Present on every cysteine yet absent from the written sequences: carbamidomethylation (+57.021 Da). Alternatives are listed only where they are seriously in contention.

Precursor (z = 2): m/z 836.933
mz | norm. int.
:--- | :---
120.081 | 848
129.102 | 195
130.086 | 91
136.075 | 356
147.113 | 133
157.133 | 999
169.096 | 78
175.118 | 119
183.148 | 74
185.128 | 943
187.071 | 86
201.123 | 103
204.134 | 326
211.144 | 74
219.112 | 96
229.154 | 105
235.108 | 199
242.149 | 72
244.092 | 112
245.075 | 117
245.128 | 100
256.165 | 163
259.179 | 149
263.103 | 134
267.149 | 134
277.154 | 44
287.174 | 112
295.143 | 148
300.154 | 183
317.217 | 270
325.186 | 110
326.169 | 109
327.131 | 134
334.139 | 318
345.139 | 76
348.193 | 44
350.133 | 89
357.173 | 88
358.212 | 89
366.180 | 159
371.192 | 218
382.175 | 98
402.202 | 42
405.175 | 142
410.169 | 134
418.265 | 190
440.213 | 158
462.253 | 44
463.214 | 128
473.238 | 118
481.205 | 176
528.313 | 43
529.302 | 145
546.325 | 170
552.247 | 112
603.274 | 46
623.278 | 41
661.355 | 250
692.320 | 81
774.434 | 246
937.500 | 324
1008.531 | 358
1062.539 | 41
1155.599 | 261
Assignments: Imm-F = 120.081, y1-H2O = 129.102, y1-NH3 = 130.086, Imm-Y = 136.075, y1 = 147.113, a2 = 157.133, b2 = 185.128, int AD = 187.071, y2 = 204.134, int FA = 219.112, int AY = 235.108, int DQ = 244.092, b3 = 256.165, int DF = 263.103, int FF-CO = 267.149, int YL = 277.154, int FF = 295.143, int LAD = 300.154, y3 = 317.217, int DQT-H2O = 327.131, int ADF = 334.139, int DQT = 345.139, int AYL = 348.193, int LDQ = 357.173, int FFA = 366.180, b4 = 371.192, int FAY = 382.175, int DFF = 410.169, y4 = 418.265, int AYLD = 463.214, int ADFF = 481.205, y5-H2O = 528.313, y5-NH3 = 529.302, y5 = 546.325, y6 = 661.355, y7 = 774.434, y8 = 937.500, y9 = 1008.531, y10 = 1155.599
Possible peptides:
  ALADFFAYLDQTIGK 0.99
PTMs: none
Formula: C79H117N17O23
Matched intensity: 80%
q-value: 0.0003
Residues the ladder does not order: A1-L2

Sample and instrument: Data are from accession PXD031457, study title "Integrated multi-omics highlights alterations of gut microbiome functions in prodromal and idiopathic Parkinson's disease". Peptides were produced with trypsin as the protease. Mass spectrometer: Q Exactive HF.